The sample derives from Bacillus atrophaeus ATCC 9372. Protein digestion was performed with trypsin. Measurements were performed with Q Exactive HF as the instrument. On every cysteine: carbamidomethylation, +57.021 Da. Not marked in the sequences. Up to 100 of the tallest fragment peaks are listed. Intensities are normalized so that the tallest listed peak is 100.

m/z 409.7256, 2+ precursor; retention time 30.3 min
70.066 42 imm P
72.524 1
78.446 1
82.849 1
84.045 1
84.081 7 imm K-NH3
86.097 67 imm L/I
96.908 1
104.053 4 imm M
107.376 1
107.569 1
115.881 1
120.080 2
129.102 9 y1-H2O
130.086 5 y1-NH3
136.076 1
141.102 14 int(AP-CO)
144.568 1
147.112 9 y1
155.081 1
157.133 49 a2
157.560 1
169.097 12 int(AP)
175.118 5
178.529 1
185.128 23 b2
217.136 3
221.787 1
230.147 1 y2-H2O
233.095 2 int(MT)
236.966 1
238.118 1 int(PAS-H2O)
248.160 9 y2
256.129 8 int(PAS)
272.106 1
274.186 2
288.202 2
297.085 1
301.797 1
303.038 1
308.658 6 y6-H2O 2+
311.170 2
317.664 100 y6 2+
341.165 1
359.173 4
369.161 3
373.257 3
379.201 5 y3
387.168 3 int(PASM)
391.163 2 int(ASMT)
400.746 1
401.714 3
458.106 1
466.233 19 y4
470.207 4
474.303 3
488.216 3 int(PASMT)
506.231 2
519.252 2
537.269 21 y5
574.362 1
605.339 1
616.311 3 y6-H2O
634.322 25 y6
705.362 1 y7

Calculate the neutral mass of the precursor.
Using (m/z − 1.00728) × 2, the mass is 817.437 Da.

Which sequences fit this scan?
{"LAPASMTK": "99%"}